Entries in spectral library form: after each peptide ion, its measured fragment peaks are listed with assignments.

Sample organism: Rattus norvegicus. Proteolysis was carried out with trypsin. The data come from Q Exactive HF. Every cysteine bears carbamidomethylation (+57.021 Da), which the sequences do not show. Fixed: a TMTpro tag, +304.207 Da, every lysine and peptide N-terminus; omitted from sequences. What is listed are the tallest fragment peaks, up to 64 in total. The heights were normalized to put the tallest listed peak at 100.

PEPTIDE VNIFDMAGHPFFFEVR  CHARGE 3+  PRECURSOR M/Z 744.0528
m=110.071 h=52 immonium H
m=120.081 h=15 immonium F
m=136.076 h=1
m=158.092 h=1 y_1-NH3
m=167.093 h=8 internal-GH-CO
m=175.119 h=8 y_1
m=195.087 h=3 internal-GH
m=200.139 h=2
m=217.133 h=4 internal-PF-CO
m=230.170 h=1
m=235.119 h=1 internal-HP
m=245.128 h=4 internal-PF
m=257.160 h=1 y_2-NH3
m=263.103 h=4 internal-FD
m=274.187 h=13 y_2
m=295.144 h=1 internal-FF
m=305.214 h=2 tag ion
m=369.170 h=2
m=376.186 h=2 internal-IFD
m=376.287 h=2 a_1
m=392.197 h=4 internal-PFF
m=404.283 h=7 b_1
m=451.319 h=3
m=518.326 h=17 b_2
m=539.264 h=2 internal-PFFF
m=550.298 h=3 y_4
m=564.404 h=1
m=603.415 h=4 a_3
m=631.343 h=3
m=631.409 h=21 b_3
m=668.308 h=4 internal-PFFFE
m=697.367 h=9 y_5
m=750.483 h=1 a_4
m=767.377 h=2 internal-PFFFEV
m=778.478 h=7 b_4
m=808.391 h=1
m=844.435 h=11 y_6
m=876.478 h=2 b_5-NH3
m=893.504 h=39 b_5
m=921.478 h=1
m=924.461 h=4 y_7-NH3
m=941.487 h=100 y_7
m=996.552 h=2 a_6
m=1008.510 h=3
m=1024.545 h=10 b_6
m=1060.535 h=4 y_8-H2O
m=1078.547 h=6 y_8
m=1095.582 h=11 b_7
m=1135.568 h=15 y_9
m=1152.604 h=23 b_8
m=1206.605 h=10 y_10
m=1261.662 h=1 a_9
m=1289.662 h=4 b_9
m=1337.646 h=6 y_11
m=1452.672 h=7 y_12
m=1599.741 h=8 y_13
m=1652.855 h=1 a_12
m=1680.851 h=2 b_12
m=1712.826 h=1 y_14
m=1826.869 h=3 y_15
m=1956.959 h=2 b_14
m=2070.009 h=1
m=2075.023 h=2
m=2230.131 h=4 prec
ID confidence: almost certain

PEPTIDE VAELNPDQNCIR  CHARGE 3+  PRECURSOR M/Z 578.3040
m=110.071 h=5
m=120.081 h=2
m=175.119 h=13 y_1
m=183.113 h=2
m=185.092 h=6 internal-PD-CO
m=195.076 h=2
m=197.128 h=4
m=201.087 h=2 internal-AE
m=213.087 h=9 internal-PD
m=228.134 h=4 internal-LN
m=230.113 h=2
m=230.170 h=4
m=233.180 h=2
m=288.203 h=4 y_2
m=293.077 h=6
m=305.214 h=8 tag ion
m=323.225 h=4
m=341.145 h=3 internal-PDQ
m=376.288 h=8 a_1
m=386.113 h=2
m=403.280 h=2
m=404.283 h=30 b_1
m=431.206 h=2 y_3-NH3
m=442.705 h=2 y_7-H2O++
m=447.325 h=2 a_2
m=448.234 h=6 y_3
m=451.320 h=4
m=455.188 h=3 internal-NPDQ
m=474.314 h=2
m=475.320 h=33 b_2
m=545.249 h=3 y_4-NH3
m=547.339 h=2
m=562.276 h=13 y_4
m=576.368 h=12 a_3
m=603.359 h=5
m=604.362 h=100 b_3
m=671.440 h=2
m=672.324 h=4
m=673.308 h=13 y_5-NH3
m=689.451 h=5 a_4
m=690.335 h=51 y_5
m=699.436 h=2 b_4-H2O
m=717.446 h=31 b_4
m=734.473 h=2
m=786.466 h=3
m=787.352 h=2 y_6-H2O
m=788.335 h=6 y_6-NH3
m=803.495 h=3 a_5
m=805.361 h=41 y_6
m=814.463 h=4 b_5-NH3
m=815.346 h=5
m=816.330 h=2
m=831.488 h=17 b_5
m=884.405 h=3 y_7-H2O
m=885.388 h=10 y_7-NH3
m=902.414 h=100 y_7
m=971.434 h=3
m=982.404 h=3
m=995.611 h=2
m=999.429 h=3 y_8-NH3
m=999.623 h=4
m=1016.457 h=7 y_8
m=1026.543 h=2 b_7-NH3
m=1027.425 h=13
ID confidence: almost certain

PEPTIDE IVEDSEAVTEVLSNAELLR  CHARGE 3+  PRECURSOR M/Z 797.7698
m=143.118 h=3
m=175.119 h=17 y_1
m=183.113 h=6 internal-VT-H2O
m=185.056 h=2
m=199.071 h=11 internal-SE-H2O
m=201.087 h=2 internal-EA
m=201.123 h=6 internal-VT
m=203.102 h=4 internal-TE-CO
m=213.087 h=2 internal-TE-H2O
m=217.082 h=5 internal-SE
m=229.118 h=2 internal-VE
m=231.097 h=12 internal-TE
m=245.077 h=2 internal-ED
m=254.150 h=9 internal-AVT-H2O
m=271.176 h=2 y_2-NH3
m=272.160 h=2 internal-AVT
m=288.203 h=6 y_2
m=296.088 h=2
m=312.155 h=3 internal-VTE-H2O
m=314.098 h=6 internal-EDS-H2O
m=330.166 h=6 internal-VTE
m=332.109 h=2 internal-EDS
m=401.287 h=9 y_3
m=402.162 h=2 internal-SNAE
m=418.298 h=16 b_1
m=480.253 h=27
m=515.245 h=2
m=517.367 h=24 b_2
m=530.329 h=7 y_4
m=601.366 h=8 y_5
m=646.409 h=22 b_3
m=698.383 h=3 y_6-NH3
m=715.409 h=23 y_6
m=761.436 h=51 b_4
m=785.416 h=3 y_7-NH3
m=802.441 h=76 y_7
m=820.473 h=4 a_5
m=830.457 h=40 b_5-H2O
m=848.468 h=36 b_5
m=897.514 h=2 y_8-H2O
m=898.500 h=4 y_8-NH3
m=915.525 h=72 y_8
m=949.515 h=6 a_6
m=959.500 h=6 b_6-H2O
m=977.510 h=71 b_6
m=997.571 h=2 y_9-NH3
m=1014.594 h=45 y_9
m=1020.554 h=3 a_7
m=1030.537 h=9 b_7-H2O
m=1048.547 h=100 b_7
m=1125.621 h=5 y_10-H2O
m=1143.636 h=29 y_10
m=1147.616 h=26 b_8
m=1200.661 h=2
m=1227.661 h=3 y_11-NH3
m=1230.653 h=19 b_9-H2O
m=1244.684 h=53 y_11
m=1248.664 h=15 b_9
m=1343.753 h=8 y_12
m=1359.697 h=8 b_10-H2O
m=1377.707 h=5 b_10
m=1414.788 h=3 y_13
m=1476.775 h=3 b_11
m=1861.983 h=2 b_15
ID confidence: almost certain

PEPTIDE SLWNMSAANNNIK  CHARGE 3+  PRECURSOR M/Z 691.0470
m=110.071 h=30
m=120.081 h=15
m=136.076 h=8
m=156.077 h=5
m=159.092 h=25 immonium W
m=175.119 h=7
m=184.072 h=5
m=187.086 h=4
m=212.066 h=7
m=229.093 h=13 internal-NN
m=230.170 h=11
m=233.180 h=5
m=301.129 h=6 internal-WN
m=305.214 h=16 tag ion
m=315.112 h=8
m=323.225 h=14
m=388.288 h=12
m=392.246 h=14 b_1
m=420.242 h=4
m=436.255 h=5
m=440.283 h=5
m=450.317 h=5
m=451.320 h=100 y_1
m=461.304 h=6
m=505.330 h=47 b_2
m=522.357 h=5
m=552.368 h=4
m=564.404 h=26 y_2
m=583.304 h=6
m=611.351 h=5
m=663.415 h=8 a_3
m=674.380 h=10
m=676.395 h=8
m=678.447 h=15 y_3
m=712.348 h=12
m=723.434 h=5
m=775.463 h=6 y_4-NH3
m=777.457 h=6 a_4
m=792.490 h=9 y_4
m=804.451 h=5
m=805.452 h=94 b_4
m=842.392 h=23
m=854.470 h=5
m=889.505 h=7 y_5-NH3
m=906.534 h=8 y_5
m=908.497 h=5 a_5
m=936.493 h=23 b_5
m=941.461 h=6
m=960.546 h=4 y_6-NH3
m=967.553 h=5
m=988.487 h=9
m=997.478 h=6
m=998.482 h=14
m=1004.511 h=8
m=1005.511 h=12 b_6-H2O
m=1006.502 h=4 b_6-NH3
m=1023.525 h=20 b_6
m=1038.592 h=12
m=1075.550 h=5
m=1094.562 h=11 b_7
m=1165.602 h=9 b_8
m=1224.691 h=4
m=1380.807 h=66
m=1680.768 h=15
ID confidence: almost certain

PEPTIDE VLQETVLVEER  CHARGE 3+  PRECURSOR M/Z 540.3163
m=110.071 h=27
m=119.081 h=5
m=120.081 h=67
m=158.092 h=5 y_1-NH3
m=173.128 h=7
m=175.119 h=17 y_1
m=185.165 h=6
m=195.076 h=5
m=198.087 h=9
m=207.113 h=16
m=213.087 h=5
m=213.160 h=5
m=230.113 h=8
m=230.170 h=8
m=233.180 h=5
m=241.082 h=5
m=246.156 h=14
m=287.135 h=5 y_2-NH3
m=299.134 h=9
m=304.161 h=17 y_2
m=305.214 h=15 tag ion
m=323.226 h=9
m=376.288 h=7 a_1
m=390.303 h=9
m=404.283 h=52 b_1
m=418.298 h=42
m=433.204 h=12 y_3
m=451.320 h=49
m=458.774 h=5
m=487.320 h=15
m=505.330 h=62
m=517.367 h=48 b_2
m=531.382 h=11
m=532.272 h=34 y_4
m=534.393 h=6
m=537.349 h=5
m=538.352 h=100
m=590.420 h=11
m=600.404 h=13
m=618.414 h=61
m=645.357 h=59 y_5
m=645.426 h=26 b_3
m=660.399 h=14
m=668.441 h=6
m=675.434 h=6
m=685.420 h=24
m=701.452 h=48
m=719.462 h=41
m=744.425 h=25 y_6
m=772.452 h=29
m=774.467 h=17 b_4
m=829.510 h=8
m=845.471 h=19 y_7
m=847.522 h=10 a_5
m=850.463 h=8
m=857.502 h=22 b_5-H2O
m=875.515 h=10 b_5
m=916.541 h=21
m=934.552 h=9
m=956.505 h=5 y_8-H2O
m=974.514 h=13 y_8
m=996.580 h=6
m=1105.643 h=6
m=1133.640 h=6
ID confidence: almost certain

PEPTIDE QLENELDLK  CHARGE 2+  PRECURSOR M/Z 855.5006
m=110.071 h=5
m=120.081 h=3
m=136.076 h=2
m=138.055 h=2
m=173.150 h=1
m=175.119 h=2
m=204.087 h=1
m=230.170 h=12
m=232.177 h=3
m=233.180 h=4
m=305.214 h=11 tag ion
m=323.225 h=4
m=348.257 h=2
m=388.288 h=5
m=405.278 h=4 a_1
m=433.273 h=19 b_1
m=451.320 h=19 y_1
m=518.362 h=2 a_2
m=546.358 h=10 b_2
m=558.197 h=2
m=564.404 h=23 y_2
m=582.362 h=1
m=629.235 h=2
m=647.405 h=2 a_3
m=651.382 h=5
m=675.400 h=12 b_3
m=679.431 h=11 y_3
m=714.327 h=1
m=742.321 h=1
m=761.448 h=1 a_4
m=789.444 h=7 b_4
m=792.515 h=9 y_4
m=827.477 h=2
m=837.461 h=2
m=846.495 h=4 prec-H2O++
m=890.489 h=4 a_5
m=918.485 h=16 b_5
m=921.557 h=4 y_5
m=986.461 h=2
m=991.476 h=2
m=1003.576 h=2 a_6
m=1031.570 h=10 b_6
m=1035.601 h=9 y_6
m=1103.563 h=1
m=1129.571 h=3 b_7-NH3
m=1146.596 h=34 b_7
m=1164.644 h=6 y_7
m=1231.692 h=1 a_8
m=1259.681 h=11 b_8
m=1277.727 h=9 y_8
m=1316.687 h=1
m=1387.756 h=1
m=1405.788 h=5
m=1462.814 h=1
m=1477.823 h=3
m=1480.831 h=5
m=1519.834 h=2
m=1531.836 h=6
m=1535.850 h=15
m=1548.855 h=36
m=1553.872 h=67
m=1578.861 h=2
m=1692.968 h=7
m=1709.995 h=100 prec
ID confidence: almost certain